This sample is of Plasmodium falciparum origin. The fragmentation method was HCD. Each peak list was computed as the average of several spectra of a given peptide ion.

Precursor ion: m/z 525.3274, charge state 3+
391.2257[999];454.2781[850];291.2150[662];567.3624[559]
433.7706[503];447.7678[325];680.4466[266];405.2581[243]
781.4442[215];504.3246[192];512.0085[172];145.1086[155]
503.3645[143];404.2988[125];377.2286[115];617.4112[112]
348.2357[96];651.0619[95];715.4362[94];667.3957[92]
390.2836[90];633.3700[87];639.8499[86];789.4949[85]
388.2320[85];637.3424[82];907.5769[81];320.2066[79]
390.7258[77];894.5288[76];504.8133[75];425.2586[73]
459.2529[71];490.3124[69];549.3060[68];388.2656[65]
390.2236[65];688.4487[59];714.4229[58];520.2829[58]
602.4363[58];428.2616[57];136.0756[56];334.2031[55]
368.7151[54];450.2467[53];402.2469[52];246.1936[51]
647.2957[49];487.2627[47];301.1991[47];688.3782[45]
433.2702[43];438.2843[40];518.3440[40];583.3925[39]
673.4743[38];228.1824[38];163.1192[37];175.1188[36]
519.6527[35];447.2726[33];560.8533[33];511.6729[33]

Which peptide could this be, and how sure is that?
[iTRAQ4plex]-SK[iTRAQ4plex]YNILIYK[iTRAQ4plex] (prob. 99%)

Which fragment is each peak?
{"136.0756": "immonium Y", "145.1086": "intact tag", "291.2150": "y1", "334.2031": "b3 2+", "391.2257": "b4 2+", "447.7678": "b5 2+", "454.2781": "y2", "519.6527": "precursor-NH3 3+", "560.8533": "b7 2+", "567.3624": "y3", "667.3957": "b3", "680.4466": "y4", "781.4442": "b4", "894.5288": "b5", "907.5769": "y6"}